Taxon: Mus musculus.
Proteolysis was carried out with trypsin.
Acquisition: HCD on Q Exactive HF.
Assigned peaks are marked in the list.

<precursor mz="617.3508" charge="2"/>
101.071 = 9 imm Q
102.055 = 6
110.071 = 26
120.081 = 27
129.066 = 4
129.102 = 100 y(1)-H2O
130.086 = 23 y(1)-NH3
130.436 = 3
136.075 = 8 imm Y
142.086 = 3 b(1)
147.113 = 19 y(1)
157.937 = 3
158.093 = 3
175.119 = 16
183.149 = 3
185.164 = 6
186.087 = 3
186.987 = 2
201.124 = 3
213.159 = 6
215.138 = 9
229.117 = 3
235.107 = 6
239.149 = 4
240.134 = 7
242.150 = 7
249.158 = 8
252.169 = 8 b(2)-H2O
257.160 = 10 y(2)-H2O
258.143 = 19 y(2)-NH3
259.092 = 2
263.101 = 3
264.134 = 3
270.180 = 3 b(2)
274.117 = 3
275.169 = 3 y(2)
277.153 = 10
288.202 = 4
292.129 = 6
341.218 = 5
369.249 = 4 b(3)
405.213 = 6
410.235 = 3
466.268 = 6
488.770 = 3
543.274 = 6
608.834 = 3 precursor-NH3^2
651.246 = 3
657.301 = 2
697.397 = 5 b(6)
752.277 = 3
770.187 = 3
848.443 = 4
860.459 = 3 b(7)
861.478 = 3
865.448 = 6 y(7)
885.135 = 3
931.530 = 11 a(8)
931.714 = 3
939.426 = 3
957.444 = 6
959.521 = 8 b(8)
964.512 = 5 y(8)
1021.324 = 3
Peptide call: (+27.99)-IKVGRDYVQK
Match probability: 0.90
Elemental formula: C55H92N16O16; Share of listed intensity explained: 50%; Bond coverage: 7 of 9; Order taken from the database: G4-D6